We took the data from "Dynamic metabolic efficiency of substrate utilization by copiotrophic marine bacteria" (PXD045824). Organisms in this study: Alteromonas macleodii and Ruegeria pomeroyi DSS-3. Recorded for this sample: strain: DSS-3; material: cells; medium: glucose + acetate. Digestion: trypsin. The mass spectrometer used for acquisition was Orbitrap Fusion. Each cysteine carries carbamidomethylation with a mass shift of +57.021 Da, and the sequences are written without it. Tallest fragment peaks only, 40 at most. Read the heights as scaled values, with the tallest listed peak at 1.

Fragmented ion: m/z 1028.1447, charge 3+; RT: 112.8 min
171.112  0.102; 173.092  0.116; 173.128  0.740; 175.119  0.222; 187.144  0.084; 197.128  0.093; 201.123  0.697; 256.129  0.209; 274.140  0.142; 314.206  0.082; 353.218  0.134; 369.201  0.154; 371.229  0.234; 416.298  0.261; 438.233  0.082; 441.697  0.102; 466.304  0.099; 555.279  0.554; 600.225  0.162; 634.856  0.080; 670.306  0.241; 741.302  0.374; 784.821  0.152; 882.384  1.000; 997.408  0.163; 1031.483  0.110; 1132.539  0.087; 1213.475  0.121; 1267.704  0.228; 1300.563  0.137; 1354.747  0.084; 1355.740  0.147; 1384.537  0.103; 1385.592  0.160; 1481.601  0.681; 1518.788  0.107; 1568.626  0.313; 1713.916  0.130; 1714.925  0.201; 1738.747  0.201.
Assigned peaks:
| m/z | ion |
|---|---|
| 175.119 | y1 |
| 369.201 | y3 |
| 555.279 | y4 |
| 670.306 | y5 |
| 882.384 | y7 |
| 441.697 | y7^2+ |
| 997.408 | y8 |
| 1213.475 | y10 |
| 1384.537 | y12 |
| 1481.601 | y13 |
| 741.302 | y13^2+ |
| 1568.626 | y14 |
| 784.821 | y14^2+ |
| 1738.747 | y16 |
| 201.123 | b2 |
| 314.206 | b3 |
| 371.229 | b4 |
| 1132.539 | b12 |
| 353.218 | b4-H2O |
| 466.304 | b5-H2O |
| 173.128 | a2 |
| 171.112 | int LG |
| 173.092 | int TA |
| 600.225 | int PGNSED |
First choice: TVLGLGCSTAGDVLGLSPGNSEDPDDWGHR [near certain, 99%]
Modifications: only the fixed ones | Calculated monoisotopic mass: 3081.4098 Da | Precursor error: +0.8 ppm | Explained intensity: 75% | From protein: Alkylhydroperoxidase AhpD family core domain protein (SPO1255, Q5LU05) | Protein positions: 195-224 | Species: Ruegeria pomeroyi | Residues the ladder does not order: T1-V2, L5-D12, V13-L14, G15-L16, G19-N20, S21-E22, P24-D25, G28-H29